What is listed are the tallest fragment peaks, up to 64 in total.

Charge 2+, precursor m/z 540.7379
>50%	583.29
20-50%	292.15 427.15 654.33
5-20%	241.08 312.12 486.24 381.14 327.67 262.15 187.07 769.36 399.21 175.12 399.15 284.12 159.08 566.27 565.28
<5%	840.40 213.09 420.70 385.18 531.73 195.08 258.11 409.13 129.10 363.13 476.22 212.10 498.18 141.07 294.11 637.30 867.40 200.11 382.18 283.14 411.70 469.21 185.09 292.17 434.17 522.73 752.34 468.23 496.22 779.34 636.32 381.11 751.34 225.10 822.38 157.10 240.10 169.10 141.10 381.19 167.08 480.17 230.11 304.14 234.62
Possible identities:
1. (-17.03)-QEADAPSHSR (99%)
Modifications: cyclisation to pyroglutamate on the N-terminus
Calculated monoisotopic mass: 1079.4632 Da
Matched intensity: 88%
Bonds covered: 8 of 9
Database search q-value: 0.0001
Neutral mass: 1079.461 Da
Order not fixed by the main ion series: Q1-E2
Annotated peaks:
| m/z | ion |
|---|---|
| 141.10 | int. AP-CO |
| 157.10 | int. PS-CO |
| 159.08 | int. AD-CO |
| 167.08 | int. PS-H2O |
| 169.10 | int. AP |
| 175.12 | y1 |
| 185.09 | int. PS |
| 187.07 | int. AD |
| 213.09 | a2 |
| 225.10 | int. SH |
| 241.08 | b2 |
| 258.11 | int. ADA |
| 262.15 | y2 |
| 283.14 | y5-H2O^2+ |
| 284.12 | a3 |
| 292.15 | y5^2+ |
| 294.11 | b3-H2O |
| 312.12 | b3 |
| 327.67 | y6^2+ |
| 382.18 | y3-NH3 |
| 385.18 | y7^2+ |
| 399.15 | a4 |
| 399.21 | y3 |
| 409.13 | b4-H2O |
| 411.70 | y8-H2O^2+ |
| 420.70 | y8^2+ |
| 427.15 | b4 |
| 468.23 | y4-H2O |
| 469.21 | y4-NH3 |
| 480.17 | b5-H2O |
| 486.24 | y4 |
| 498.18 | b5 |
| 531.73 | precursor-H2O^2+ |
| 565.28 | y5-H2O |
| 566.27 | y5-NH3 |
| 583.29 | y5 |
| 636.32 | y6-H2O |
| 637.30 | y6-NH3 |
| 654.33 | y6 |
| 751.34 | y7-H2O |
| 769.36 | y7 |
| 822.38 | y8-H2O |
| 840.40 | y8 |

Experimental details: This sample is of Marchantia polymorpha origin. Protein cleavage by trypsin. Measured on Orbitrap Exploris 480 (HCD).